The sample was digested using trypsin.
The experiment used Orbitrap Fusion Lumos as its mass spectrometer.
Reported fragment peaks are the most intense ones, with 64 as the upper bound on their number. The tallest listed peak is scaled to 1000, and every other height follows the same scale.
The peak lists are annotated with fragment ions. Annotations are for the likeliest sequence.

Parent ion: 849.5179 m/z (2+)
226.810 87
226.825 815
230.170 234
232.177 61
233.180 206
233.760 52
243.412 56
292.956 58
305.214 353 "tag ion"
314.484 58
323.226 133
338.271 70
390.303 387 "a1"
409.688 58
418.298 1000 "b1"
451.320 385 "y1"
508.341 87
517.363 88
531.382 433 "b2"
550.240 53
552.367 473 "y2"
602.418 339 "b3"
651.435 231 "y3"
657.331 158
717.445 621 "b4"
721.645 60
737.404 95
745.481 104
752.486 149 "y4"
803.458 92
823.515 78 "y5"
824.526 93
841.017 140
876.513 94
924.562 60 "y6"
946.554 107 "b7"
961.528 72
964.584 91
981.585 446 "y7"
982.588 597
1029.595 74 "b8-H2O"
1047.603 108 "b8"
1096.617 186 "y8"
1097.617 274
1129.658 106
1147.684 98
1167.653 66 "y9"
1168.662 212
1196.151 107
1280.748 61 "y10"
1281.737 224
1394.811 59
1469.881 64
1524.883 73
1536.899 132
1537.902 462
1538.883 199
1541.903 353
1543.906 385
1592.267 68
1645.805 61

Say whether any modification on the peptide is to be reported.
Yes. On the peptide: a TMTpro tag on the N-terminus, deamidation on N4 and a TMTpro tag on K11.

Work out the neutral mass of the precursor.
By the relation M = (m/z − 1.00728) × 2, M is 1697.021 Da.

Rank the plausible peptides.
[TMTpro]-LLAN[Deamidated]GTATVTK[TMTpro]
Confidence: 0.99

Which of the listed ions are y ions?
y1, y2, y3, y4, y5, y6, y7, y8, y9 and y10.

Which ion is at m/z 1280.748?
mz=1280.748; ion=y10; description=the last 10 residues (LANGTATVTK), charge 1+